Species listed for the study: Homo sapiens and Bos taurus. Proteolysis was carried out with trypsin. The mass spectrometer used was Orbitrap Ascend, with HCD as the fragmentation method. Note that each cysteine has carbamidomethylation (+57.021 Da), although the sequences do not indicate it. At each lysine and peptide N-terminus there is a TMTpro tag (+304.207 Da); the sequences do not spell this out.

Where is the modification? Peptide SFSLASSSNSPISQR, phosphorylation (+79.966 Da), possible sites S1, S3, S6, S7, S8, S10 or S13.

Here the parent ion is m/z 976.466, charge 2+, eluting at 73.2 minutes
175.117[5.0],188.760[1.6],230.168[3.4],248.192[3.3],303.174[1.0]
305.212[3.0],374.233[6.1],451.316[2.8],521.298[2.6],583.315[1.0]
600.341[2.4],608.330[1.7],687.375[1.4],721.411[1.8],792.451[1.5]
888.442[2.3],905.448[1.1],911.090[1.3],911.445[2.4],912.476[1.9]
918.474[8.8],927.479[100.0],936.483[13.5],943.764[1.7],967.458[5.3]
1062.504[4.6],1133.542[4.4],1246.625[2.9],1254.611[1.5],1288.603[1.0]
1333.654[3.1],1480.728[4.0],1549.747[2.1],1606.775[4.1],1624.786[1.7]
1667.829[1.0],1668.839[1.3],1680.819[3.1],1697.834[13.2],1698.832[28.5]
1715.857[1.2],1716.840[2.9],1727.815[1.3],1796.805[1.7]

Checked against y13+ at 1333.654 and y14+ at 1480.728: S1 fits, no fit for S3. Placement on S1 fits y10+ at 1062.504, y13+ at 1333.654 and y14+ at 1480.728; placement on S6 does not. y10+ at 1062.504, y13+ at 1333.654 and y14+ at 1480.728 can be matched with the modification on S1, but not with it on S7. S1 bears the modification, and the peptide is S[+79.9663]FSLASSSNSPISQR.

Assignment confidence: 99%
Fragment ions:
175.117	y1+ +R
303.174	y2+ +Q
600.341	y5+ +PIS
687.375	y6+ +S
888.442	y8+ +SN
1062.504	y10+ +SS
1133.542	y11+ +A
1246.625	y12+ +L
1333.654	y13+ +S
1480.728	y14+ +F
583.315	y5-NH3+
521.298	b2-H3PO4+
608.330	b3-H3PO4+
721.411	b4-H3PO4+
792.451	b5-H3PO4+
1254.611	b10-H3PO4+
927.479	p-H3PO4++
967.458	p-H2O++
305.212	cleaved tag